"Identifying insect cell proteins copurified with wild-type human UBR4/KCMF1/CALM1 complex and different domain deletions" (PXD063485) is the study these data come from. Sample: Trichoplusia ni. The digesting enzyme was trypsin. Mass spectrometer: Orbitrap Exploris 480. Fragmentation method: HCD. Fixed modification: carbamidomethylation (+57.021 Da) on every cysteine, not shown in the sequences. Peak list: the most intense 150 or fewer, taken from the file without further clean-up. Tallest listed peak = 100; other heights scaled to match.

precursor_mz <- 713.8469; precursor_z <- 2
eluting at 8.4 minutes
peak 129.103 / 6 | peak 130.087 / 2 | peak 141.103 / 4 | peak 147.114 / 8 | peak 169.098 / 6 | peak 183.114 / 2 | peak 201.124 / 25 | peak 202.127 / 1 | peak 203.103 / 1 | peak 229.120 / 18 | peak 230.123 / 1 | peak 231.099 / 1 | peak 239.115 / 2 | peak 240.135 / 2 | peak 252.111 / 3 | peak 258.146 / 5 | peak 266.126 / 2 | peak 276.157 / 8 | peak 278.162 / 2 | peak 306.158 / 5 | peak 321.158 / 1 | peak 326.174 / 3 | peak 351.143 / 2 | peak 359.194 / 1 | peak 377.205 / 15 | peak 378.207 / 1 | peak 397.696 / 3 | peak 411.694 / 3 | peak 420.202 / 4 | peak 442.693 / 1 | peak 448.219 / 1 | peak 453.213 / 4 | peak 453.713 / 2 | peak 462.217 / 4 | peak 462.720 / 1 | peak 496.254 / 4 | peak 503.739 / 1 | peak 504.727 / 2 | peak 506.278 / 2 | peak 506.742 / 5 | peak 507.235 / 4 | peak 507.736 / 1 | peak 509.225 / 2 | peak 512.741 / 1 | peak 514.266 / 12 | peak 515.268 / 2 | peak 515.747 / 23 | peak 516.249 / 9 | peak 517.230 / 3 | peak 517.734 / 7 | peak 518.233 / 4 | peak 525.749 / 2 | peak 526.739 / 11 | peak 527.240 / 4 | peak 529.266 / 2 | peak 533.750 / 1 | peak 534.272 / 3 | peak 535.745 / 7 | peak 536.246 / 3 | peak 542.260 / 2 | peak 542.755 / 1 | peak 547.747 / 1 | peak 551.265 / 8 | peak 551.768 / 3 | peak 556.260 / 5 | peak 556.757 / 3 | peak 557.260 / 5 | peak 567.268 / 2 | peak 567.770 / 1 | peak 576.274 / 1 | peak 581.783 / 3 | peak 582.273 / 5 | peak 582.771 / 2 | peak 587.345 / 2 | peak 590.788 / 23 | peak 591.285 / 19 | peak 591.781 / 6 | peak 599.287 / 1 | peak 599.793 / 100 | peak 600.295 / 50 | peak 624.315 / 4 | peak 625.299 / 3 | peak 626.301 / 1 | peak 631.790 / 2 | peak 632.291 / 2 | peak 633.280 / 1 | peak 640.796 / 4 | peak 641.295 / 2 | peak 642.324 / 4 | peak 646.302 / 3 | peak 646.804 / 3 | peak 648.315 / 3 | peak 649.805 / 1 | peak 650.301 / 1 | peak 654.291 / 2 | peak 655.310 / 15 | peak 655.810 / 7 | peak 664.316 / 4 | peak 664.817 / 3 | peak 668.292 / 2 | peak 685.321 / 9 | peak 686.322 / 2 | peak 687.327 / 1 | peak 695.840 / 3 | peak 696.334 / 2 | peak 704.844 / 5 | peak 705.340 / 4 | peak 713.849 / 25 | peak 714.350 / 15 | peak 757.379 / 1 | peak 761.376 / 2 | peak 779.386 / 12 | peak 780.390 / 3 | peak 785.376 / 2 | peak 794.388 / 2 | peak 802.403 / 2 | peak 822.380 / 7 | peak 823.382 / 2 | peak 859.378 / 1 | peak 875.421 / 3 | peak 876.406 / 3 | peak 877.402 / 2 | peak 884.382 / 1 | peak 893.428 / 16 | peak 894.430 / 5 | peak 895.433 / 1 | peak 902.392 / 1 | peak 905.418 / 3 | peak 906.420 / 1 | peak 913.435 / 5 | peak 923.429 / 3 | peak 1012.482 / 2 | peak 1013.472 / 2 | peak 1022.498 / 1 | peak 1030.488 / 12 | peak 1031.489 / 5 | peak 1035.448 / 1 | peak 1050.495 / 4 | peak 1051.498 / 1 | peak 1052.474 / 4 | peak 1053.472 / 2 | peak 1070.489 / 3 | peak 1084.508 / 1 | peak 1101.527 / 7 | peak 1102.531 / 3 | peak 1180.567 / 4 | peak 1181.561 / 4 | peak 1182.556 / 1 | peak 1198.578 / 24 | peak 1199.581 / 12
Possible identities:
1. VEPAHNHQHTEK	confident, 99%
Mods: none; Chemical formula: C60H91N21O20; Calculated monoisotopic mass: 1425.6749 Da; Explained intensity: 82%; Backbone bonds with an ion: 11 of 11; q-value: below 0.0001; Order not shown by the fragments: none
Peak assignments: {"147.114": "y1", "276.157": "y2", "377.205": "y3", "514.266": "y4", "642.324": "y5", "779.386": "y6", "893.428": "y7", "1030.488": "y8", "515.747": "y8^2+", "1101.527": "y9", "551.265": "y9^2+", "1198.578": "y10", "599.793": "y10^2+", "664.316": "y11^2+", "229.120": "b2", "326.174": "b3", "534.272": "b5", "648.315": "b6", "785.376": "b7", "913.435": "b8", "1050.495": "b9", "525.749": "b9^2+", "576.274": "b10^2+", "640.796": "b11^2+", "129.103": "y1-H2O", "130.087": "y1-NH3", "258.146": "y2-H2O", "359.194": "y3-H2O", "496.254": "y4-H2O", "624.315": "y5-H2O", "625.299": "y5-NH3", "761.376": "y6-H2O", "875.421": "y7-H2O", "876.406": "y7-NH3", "1012.482": "y8-H2O", "506.742": "y8-H2O^2+", "507.235": "y8-NH3^2+", "1084.508": "y9-NH3", "542.260": "y9-H2O^2+", "542.755": "y9-NH3^2+", "1180.567": "y10-H2O", "590.788": "y10-H2O^2+", "655.310": "y11-H2O^2+", "448.219": "b8-H2O^2+", "567.268": "b10-H2O^2+", "631.790": "b11-H2O^2+", "201.124": "a2", "506.278": "a5", "757.379": "a7", "1022.498": "a9", "704.844": "precursor-H2O^2+", "713.849": "precursor^2+", "141.103": "internal PA-CO", "169.098": "internal PA", "203.103": "internal TE-CO", "231.099": "internal TE", "239.115": "internal HT", "252.111": "internal HN", "266.126": "internal HQ", "306.158": "internal PAH", "420.202": "internal PAHN", "517.230": "internal HNHQ", "557.260": "internal PAHNH", "685.321": "internal PAHNHQ", "202.127": "a2 13C", "230.123": "b2 13C", "378.207": "y3 13C", "507.736": "y8-NH3^2+ 13C", "515.268": "y4 13C", "516.249": "y8^2+ 13C", "551.768": "y9^2+ 13C", "567.770": "b10-H2O^2+ 13C", "591.285": "y10-H2O^2+ 13C", "591.781": "y10-H2O^2+ 13C2", "600.295": "y10^2+ 13C", "626.301": "y5-NH3 13C", "632.291": "b11-H2O^2+ 13C", "641.295": "b11^2+ 13C", "655.810": "y11-H2O^2+ 13C", "664.817": "y11^2+ 13C", "686.322": "internal PAHNHQ 13C", "687.327": "internal PAHNHQ 13C2", "705.340": "precursor-H2O^2+ 13C", "714.350": "precursor^2+ 13C", "780.390": "y6 13C", "877.402": "y7-NH3 13C", "894.430": "y7 13C", "895.433": "y7 13C2", "1031.489": "y8 13C", "1051.498": "b9 13C", "1102.531": "y9 13C", "1181.561": "y10-H2O 13C", "1182.556": "y10-H2O 13C2", "1199.581": "y10 13C"}